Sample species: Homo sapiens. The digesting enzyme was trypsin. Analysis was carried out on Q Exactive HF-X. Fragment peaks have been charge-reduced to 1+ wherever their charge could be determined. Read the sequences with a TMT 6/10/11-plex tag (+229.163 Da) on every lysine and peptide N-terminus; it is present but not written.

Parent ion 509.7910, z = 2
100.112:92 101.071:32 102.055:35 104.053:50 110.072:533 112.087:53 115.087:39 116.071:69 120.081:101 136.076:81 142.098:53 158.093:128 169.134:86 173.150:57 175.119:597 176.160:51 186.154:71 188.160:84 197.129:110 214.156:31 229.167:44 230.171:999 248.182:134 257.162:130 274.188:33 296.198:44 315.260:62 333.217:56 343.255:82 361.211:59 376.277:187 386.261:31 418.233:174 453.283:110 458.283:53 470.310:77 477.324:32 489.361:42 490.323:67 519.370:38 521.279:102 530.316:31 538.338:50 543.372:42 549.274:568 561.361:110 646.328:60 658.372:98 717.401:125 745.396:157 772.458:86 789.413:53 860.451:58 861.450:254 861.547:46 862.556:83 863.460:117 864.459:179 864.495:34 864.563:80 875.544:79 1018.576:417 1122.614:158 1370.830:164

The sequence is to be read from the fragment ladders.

Precursor: m/z 509.7910; charge: 2+; neutral mass: 1017.567 Da.

y ions read from the C-terminal end; the starting point is water plus a proton (19.018):
y1 175.119: +156.101 = R
y2 274.188: +99.069 = V
y4 470.310: +196.122 = maybe P + V; order not shown
y6 658.372: +188.062 = maybe G + M, or S + T; order not shown
From the last y ion to the intact peptide (MH+): 360.20 = M with the terminal +229.16

b ions read from the N-terminal end; the starting point is a proton (1.007):
b1 361.211: +360.204 = M with the terminal +229.16
b2 418.233: +57.022 = G
b3 549.274: +131.041 = M
b4 646.328: +97.054 = P
b5 745.396: +99.068 = V
Beyond the last b ion, up to the whole peptide (MH+, less water): 255.17 = maybe R + V; order not shown

The peptide that matches is MGMPVVR, with a calculated mass of 1017.567 Da.

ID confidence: almost certain
Peak identities:
175.119 y1 +R
274.188 y2 +V
470.310 y4 +PV
658.372 y6 +GM
361.211 b1 +M
418.233 b2 +G
549.274 b3 +M
646.328 b4 +P
745.396 b5 +V
158.093 y1-NH3
257.162 y2-NH3
453.283 y4-NH3
333.217 a1
521.279 a3
717.401 a5
1018.576 p
296.198 PVV internal
104.053 immonium M
112.087 immonium R-NH3
230.171 intact tag